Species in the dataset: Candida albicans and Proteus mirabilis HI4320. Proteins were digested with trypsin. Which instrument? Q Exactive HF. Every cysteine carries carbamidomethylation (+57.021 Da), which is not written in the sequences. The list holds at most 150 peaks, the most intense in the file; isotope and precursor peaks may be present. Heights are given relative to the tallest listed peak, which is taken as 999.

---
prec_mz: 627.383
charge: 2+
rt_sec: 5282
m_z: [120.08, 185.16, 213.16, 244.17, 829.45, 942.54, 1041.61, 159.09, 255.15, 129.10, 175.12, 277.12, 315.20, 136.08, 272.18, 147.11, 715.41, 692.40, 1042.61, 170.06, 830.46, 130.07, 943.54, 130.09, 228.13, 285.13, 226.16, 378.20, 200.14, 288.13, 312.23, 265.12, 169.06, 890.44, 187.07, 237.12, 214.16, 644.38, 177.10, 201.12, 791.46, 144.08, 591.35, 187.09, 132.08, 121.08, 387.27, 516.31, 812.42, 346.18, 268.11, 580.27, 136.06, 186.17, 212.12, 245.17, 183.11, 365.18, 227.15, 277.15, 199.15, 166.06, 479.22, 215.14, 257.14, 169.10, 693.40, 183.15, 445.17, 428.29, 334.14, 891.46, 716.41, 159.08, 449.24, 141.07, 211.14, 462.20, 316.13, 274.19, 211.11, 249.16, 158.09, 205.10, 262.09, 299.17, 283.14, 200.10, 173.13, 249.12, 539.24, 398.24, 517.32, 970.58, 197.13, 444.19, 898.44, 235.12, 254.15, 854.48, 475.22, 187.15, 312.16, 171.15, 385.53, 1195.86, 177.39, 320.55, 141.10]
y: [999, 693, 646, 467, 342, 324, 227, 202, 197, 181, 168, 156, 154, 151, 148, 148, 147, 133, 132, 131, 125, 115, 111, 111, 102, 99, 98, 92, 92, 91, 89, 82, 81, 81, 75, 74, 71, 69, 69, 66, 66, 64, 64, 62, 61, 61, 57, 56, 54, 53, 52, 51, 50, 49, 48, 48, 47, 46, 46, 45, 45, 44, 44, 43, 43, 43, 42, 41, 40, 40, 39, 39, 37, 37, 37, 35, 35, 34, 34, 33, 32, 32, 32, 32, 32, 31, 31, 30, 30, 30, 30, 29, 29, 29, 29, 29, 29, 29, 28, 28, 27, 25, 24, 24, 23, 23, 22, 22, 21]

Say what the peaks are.
y1 +R: 175.12
y2 +V: 274.19
y3 +I: 387.27
y4 +E: 516.31
y5 +Q: 644.38
y6 +A: 715.41
y7 +N: 829.45
y8 +L: 942.54
y9 +V: 1041.61
b2 +LV: 213.16
b3 +V: 312.23
y1-17: 158.09
y7-17: 812.42
a2: 185.16
int. LNA: 299.17
int. VLNA: 398.24
a2 M+1: 186.17
b2 M+1: 214.16
y4 M+1: 517.32
y6 M+1: 716.41
y7 M+1: 830.46
y8 M+1: 943.54
y9 M+1: 1042.61

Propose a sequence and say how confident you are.
LVVLNAQEIVR
Confidence: high, 99%
Other candidates: nothing close
Probably mixed in: EGFEVTYLAPK (2+, m/z 627.32): y1 147.11, b2 187.07, y2 244.17, y3 315.20, b3 334.14, y4 428.29, y5 591.35, y6 692.40, y7 791.46